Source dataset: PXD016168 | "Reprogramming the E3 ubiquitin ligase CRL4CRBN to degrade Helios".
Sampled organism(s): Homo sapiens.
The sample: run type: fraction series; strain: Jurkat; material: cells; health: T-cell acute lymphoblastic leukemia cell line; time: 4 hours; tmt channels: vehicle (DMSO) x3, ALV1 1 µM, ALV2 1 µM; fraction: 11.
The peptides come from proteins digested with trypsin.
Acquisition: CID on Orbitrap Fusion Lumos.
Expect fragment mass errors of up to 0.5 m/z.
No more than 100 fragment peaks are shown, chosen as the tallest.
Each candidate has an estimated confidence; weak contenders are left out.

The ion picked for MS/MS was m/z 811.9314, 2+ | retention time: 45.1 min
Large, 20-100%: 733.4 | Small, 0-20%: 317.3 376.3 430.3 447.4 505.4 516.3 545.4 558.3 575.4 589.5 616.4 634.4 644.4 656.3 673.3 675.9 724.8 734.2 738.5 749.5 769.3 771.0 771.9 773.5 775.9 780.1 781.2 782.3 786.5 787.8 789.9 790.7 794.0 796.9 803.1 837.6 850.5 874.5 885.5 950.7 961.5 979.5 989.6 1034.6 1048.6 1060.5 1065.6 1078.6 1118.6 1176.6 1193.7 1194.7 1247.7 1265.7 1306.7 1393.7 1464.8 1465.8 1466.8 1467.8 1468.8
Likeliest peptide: (tmt)-SLDVETDEEK(tmt) 99%
Mass error: +1.9 ppm; Taxon: Homo sapiens; Cleavage: one end was not made by the enzyme; Residues whose order the peaks leave open: none
Interpreted peaks: 376.3 -> y1; 505.4 -> y2; 634.4 -> y3; 749.5 -> y4; 850.5 -> y5; 979.5 -> y6; 1078.6 -> y7; 1193.7 -> y8; 1306.7 -> y9; 317.3 -> b1; 545.4 -> b3; 644.4 -> b4; 773.5 -> b5; 874.5 -> b6; 989.6 -> b7; 1118.6 -> b8; 1247.7 -> b9; 1176.6 -> y8-NH3; 803.1 -> precursor-H2O²⁺; 1194.7 -> y8 iso1